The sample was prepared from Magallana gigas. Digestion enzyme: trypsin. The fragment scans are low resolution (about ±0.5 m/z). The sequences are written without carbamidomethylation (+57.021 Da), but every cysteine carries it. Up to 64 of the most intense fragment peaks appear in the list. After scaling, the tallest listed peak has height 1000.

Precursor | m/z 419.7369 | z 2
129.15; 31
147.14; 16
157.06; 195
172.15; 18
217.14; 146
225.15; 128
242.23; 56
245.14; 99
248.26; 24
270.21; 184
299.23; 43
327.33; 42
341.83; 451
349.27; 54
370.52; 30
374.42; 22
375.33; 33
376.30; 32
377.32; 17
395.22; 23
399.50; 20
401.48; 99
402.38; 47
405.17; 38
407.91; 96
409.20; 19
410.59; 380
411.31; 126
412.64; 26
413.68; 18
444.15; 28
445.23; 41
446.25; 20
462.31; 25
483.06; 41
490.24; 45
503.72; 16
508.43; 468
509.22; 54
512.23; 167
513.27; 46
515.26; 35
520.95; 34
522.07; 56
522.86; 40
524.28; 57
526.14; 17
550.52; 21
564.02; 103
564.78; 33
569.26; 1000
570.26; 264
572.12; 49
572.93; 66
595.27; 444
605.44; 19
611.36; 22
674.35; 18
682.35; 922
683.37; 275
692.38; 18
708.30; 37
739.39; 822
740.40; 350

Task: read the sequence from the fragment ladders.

Charge 2+ and m/z 419.7369 put the neutral mass of the precursor at 837.459 Da.

Starting from water plus a proton (19.018), the y series reads from the C-terminus:
y1 147.14: +128.12 = K/Q
y3 349.27: +202.13 = a gap that may be A + M, or D + S, or T + T (this step gives no order)
y4 512.23: +162.96 = Y
y5 569.26: +57.03 = G
y6 682.35: +113.09 = L/I
y7 739.39: +57.04 = G
Interval from the last y ion to the full peptide (MH+): 99.08 = V

Reading from the N-terminal end, the b series starts at a proton (1.007):
b(n) 157.06: +156.05 = a gap that may be R, or G + V (this step gives no order)
b(n) 270.21: +113.15 = L/I
b(n) 490.24: +220.03 = a gap that may be G + Y (this step gives no order)
b(n) 692.38: +202.14 = a gap that may be A + M, or D + S, or T + T (this step gives no order)
Step from the final b ion to the whole peptide (MH+ - H2O): 128.08 = K/Q

Combined: VGLGY<202.14>(K/Q). These steps give only the mass of each gap. L = Leu or Ile.

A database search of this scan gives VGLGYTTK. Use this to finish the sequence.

202.14 Da is TT, whose residues add up to 202.095.
Its calculated mass is 837.460 Da, and the precursor gives 837.459.

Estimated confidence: near certain
Ions assigned:
| m/z | ion |
|---|---|
| 147.14 | y1 |
| 157.06 | b2 |
| 242.23 | a3 |
| 270.21 | b3 |
| 299.23 | a4 |
| 341.83 | y6++ |
| 349.27 | y3 |
| 410.59 | prec-H2O++ |
| 490.24 | b5 |
| 512.23 | y4 |
| 513.27 | y4 isotope |
| 569.26 | y5 |
| 570.26 | y5 isotope |
| 674.35 | b7-H2O |
| 682.35 | y6 |
| 683.37 | y6 isotope |
| 692.38 | b7 |
| 739.39 | y7 |
| 740.40 | y7 isotope |